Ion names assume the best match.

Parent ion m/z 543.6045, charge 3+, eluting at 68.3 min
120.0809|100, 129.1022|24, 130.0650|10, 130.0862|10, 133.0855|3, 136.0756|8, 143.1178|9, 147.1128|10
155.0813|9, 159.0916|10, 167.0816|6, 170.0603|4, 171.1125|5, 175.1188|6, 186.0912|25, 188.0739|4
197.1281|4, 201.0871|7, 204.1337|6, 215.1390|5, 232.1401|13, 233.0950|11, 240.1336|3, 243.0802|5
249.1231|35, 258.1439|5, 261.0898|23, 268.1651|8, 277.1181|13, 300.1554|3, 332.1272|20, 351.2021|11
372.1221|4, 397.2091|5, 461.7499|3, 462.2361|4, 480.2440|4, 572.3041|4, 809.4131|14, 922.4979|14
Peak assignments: {"y1": 147.1128, "y2": 204.1337, "y3": 351.2021, "y4": 480.2440, "y7": 809.4131, "y8": 922.4979, "y8(2+)": 461.7499, "b2": 277.1181, "y1-H2O": 129.1022, "y1-NH3": 130.0862, "y4-H2O": 462.2361, "a2": 249.1231, "internal AV-CO": 143.1178, "internal AV": 171.1125, "internal EA": 201.0871, "internal EM-CO": 233.0950, "internal KE-H2O": 240.1336, "internal EM-H2O": 243.0802, "internal KE": 258.1439, "internal EM": 261.0898, "internal EAV": 300.1554, "internal MEA": 332.1272, "immonium F": 120.0809}
Sequence: FEMEAVLSNKEFGK (confident)
Modifications: none
Theoretical neutral mass: 1627.7916 Da
Error: +0.0 ppm
Matched intensity: 72%
Bonds covered: 7 of 13
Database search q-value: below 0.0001
Neutral mass: 1627.792 Da
Order taken from the database: F1-E2, M3-V6, S8-K10

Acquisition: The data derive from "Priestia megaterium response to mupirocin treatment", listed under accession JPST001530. Source species: Priestia megaterium NBRC 15308 = ATCC 14581. Experimental condition: strain: NBRC 15308 (ATCC 14581). Protein digestion was performed with trypsin. For these measurements the instrument was Q Exactive.